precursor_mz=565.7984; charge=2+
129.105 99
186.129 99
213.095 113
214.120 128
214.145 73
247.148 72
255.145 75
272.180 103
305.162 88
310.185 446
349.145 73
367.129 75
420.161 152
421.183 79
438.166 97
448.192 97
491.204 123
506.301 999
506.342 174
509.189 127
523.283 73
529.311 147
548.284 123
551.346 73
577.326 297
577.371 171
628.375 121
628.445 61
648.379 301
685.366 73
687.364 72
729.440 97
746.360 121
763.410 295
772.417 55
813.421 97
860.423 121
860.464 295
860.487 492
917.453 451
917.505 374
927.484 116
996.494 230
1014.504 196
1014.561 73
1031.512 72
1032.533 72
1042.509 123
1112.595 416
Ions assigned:
- y2, 310.19
- y4, 506.30
- y5, 577.33
- y6, 648.38
- y7, 763.41
- y8, 860.46
- y9, 917.45
- y10, 1031.51
- b2, 214.12
- y1-H2O, 129.11
- y7-NH3, 746.36
- y10-NH3, 1014.50
- a2, 186.13
Assignment: VNGPDAAPVYK
Confidence: 0.99
Also possible: nothing close
Mods: none | Chemical formula: C51H79N13O16 | Error: +4.8 ppm | Intensity explained: 45% | Cleavages seen: 8 of 10 | Precursor neutral mass: 1129.582 Da | Residues the ladder does not order: P8-V9, Y10-K11

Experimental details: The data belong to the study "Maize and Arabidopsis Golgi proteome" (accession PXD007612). The study's record names Arabidopsis thaliana and Zea mays. Digestion enzyme: trypsin. MS/MS acquired on TripleTOF 5600.